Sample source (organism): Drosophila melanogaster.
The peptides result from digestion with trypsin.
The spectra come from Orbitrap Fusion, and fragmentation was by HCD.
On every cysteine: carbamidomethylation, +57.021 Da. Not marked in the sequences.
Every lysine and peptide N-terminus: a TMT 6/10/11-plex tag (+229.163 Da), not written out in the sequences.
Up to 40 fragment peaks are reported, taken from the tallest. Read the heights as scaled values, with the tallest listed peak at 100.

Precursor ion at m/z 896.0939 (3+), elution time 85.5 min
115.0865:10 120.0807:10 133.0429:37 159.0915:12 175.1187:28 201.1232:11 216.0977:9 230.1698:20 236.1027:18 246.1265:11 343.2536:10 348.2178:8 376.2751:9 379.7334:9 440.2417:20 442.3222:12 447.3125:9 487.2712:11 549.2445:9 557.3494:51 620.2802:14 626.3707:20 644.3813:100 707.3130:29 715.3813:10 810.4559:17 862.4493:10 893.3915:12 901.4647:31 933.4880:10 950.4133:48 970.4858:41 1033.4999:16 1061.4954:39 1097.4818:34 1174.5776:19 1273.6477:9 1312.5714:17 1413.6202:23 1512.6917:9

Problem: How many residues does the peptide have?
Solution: Length: 21 residues.

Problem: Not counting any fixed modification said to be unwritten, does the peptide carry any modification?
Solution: None to report.

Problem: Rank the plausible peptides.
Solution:
1. LVDSPCCIVTSQFGWSANMER (prob. 99%)

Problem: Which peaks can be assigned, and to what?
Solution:
m/z 644.3813: b4
m/z 557.3494: b3
m/z 950.4133: y8
m/z 1061.4954: b7
m/z 133.0429: immonium C(cam)
m/z 1097.4818: y9
m/z 901.4647: b6
m/z 707.3130: y6
m/z 175.1187: y1
m/z 1413.6202: y12
m/z 230.1698: tag ion
m/z 626.3707: b4-18
m/z 1174.5776: b8
m/z 1312.5714: y11
m/z 1033.4999: a7
m/z 620.2802: y5
m/z 893.3915: y7
m/z 159.0915: immonium W
m/z 442.3222: b2
m/z 201.1232: internal-VT
m/z 120.0807: immonium F
m/z 343.2536: b1
m/z 216.0977: internal-SQ
m/z 1273.6477: b9
m/z 1512.6917: y13
m/z 549.2445: y4

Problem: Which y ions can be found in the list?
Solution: y1, y4, y5, y6, y7, y8, y9, y11, y12 and y13.